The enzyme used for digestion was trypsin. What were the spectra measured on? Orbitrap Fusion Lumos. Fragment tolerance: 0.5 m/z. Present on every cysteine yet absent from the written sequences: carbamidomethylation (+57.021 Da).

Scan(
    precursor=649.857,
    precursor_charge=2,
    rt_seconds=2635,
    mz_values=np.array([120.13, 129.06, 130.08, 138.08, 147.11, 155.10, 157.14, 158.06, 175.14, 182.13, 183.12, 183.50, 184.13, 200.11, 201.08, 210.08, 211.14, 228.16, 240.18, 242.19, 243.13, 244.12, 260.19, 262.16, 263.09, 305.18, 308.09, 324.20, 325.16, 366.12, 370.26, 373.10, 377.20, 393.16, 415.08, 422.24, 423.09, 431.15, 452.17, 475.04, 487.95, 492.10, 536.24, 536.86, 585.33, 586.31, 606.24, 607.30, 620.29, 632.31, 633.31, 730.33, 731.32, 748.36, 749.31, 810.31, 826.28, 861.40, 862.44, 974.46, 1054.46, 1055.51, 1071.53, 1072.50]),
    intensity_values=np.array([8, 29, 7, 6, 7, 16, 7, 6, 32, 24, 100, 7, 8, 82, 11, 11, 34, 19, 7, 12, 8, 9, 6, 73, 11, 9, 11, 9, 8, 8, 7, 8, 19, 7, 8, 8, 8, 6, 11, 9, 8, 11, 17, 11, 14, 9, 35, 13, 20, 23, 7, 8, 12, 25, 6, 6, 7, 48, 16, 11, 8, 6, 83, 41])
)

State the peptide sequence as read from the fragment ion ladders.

The precursor at m/z 649.857 with charge 2+ has a neutral mass of 1297.699 Da.

y ions, from the C-terminus, starting at water plus a proton (19.018):
y1 175.14: +156.12 = R
y2 262.16: +87.02 = S
y3 377.20: +115.04 = D
y4 492.10: +114.90 = D
y5 620.29: +128.19 = K/Q
y6 748.36: +128.07 = K/Q
y7 861.40: +113.04 = L/I
y8 974.46: +113.06 = L/I
y9 1071.53: +97.07 = P
From: last y ion; to: whole peptide (MH+); difference: 227.18 = a gap that may be A + R, or K/Q + V, or L/I + N (this step gives no order)

The b series is read from the N-terminus and starts from a proton (1.007):
b2 228.16: +227.15 = a gap that may be A + R, or K/Q + V, or L/I + N (this step gives no order)
b3 325.16: +97.00 = P

Putting the steps together: <227.15>PLL(K/Q)(K/Q)DDSR. This is not a full sequence. Any L could be I.

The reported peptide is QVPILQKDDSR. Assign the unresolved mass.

227.15: QV, 227.127 by calculation
Whole peptide: calculated 1297.699 Da, measured 1297.699.

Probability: 99%
Fragment ions:
y1-H2O	157.14
y1	175.14
a2	200.11
b2-H2O	210.08
b2-NH3	211.14
b2	228.16
y2-H2O	244.12
y2	262.16
b3-NH3	308.09
b3	325.16
y3	377.20
y7-H2O^2	422.24
y7^2	431.15
y8^2	487.95
y4	492.10
y9^2	536.24
y5	620.29
y6-H2O	730.33
y6-NH3	731.32
y6	748.36
y6 13C	749.31
y7	861.40
y7 13C	862.44
y8	974.46
y9-NH3	1054.46
y9-NH3 13C	1055.51
y9	1071.53
y9 13C	1072.50